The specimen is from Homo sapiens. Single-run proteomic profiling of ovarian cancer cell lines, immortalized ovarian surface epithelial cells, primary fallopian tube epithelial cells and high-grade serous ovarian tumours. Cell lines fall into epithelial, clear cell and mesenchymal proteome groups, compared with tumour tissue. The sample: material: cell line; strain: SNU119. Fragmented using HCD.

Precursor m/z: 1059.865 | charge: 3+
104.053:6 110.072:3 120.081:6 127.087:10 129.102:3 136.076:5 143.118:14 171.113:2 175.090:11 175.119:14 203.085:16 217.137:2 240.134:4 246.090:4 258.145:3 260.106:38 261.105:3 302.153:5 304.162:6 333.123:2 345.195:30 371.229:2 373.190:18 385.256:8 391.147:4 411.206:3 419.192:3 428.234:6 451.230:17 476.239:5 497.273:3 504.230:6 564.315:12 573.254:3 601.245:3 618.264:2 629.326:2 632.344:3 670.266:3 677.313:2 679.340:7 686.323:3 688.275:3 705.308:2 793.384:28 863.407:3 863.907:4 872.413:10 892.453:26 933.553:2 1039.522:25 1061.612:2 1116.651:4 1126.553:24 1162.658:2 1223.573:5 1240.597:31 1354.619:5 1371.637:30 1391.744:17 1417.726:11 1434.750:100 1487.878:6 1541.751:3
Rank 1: [Carbamyl]-LKQVHPDTGISSKAMGIMNSFVNDIFER
P(correct): 90%
Modifications: carbamylation on the N-terminus
Elemental formula: C138H221N39O43S2
Theoretical neutral mass: 3176.5747 Da
Share of listed intensity explained: 62%
Observed mass: 3176.573 Da
Stretches of unproven order: L1-K13, A14-M15, G16-I17
Annotated peaks:
260.106,AMG internal
1240.597,y10
1371.637,y11
793.384,y6
892.453,y7
1039.522,y8
1126.553,y9
373.190,AMGI internal
451.230,y3
203.085,AM internal
143.118,GI-CO internal
175.119,y1
564.315,y4
175.090,AM-CO internal
872.413,y15²⁺
385.256,a3
679.340,y5
304.162,y2
120.081,immonium F
104.053,immonium M
302.153,MGI internal
1223.573,y10-NH3
1354.619,y11-NH3
863.907,y15-NH3²⁺
246.090,MN internal
240.134,GIS-H2O internal
110.072,immonium H
863.407,y15-H2O²⁺
686.323,y11²⁺
1541.751,y13
258.145,GIS internal
129.102,a1
333.123,MNS internal
171.113,GI internal
677.313,y11-H2O²⁺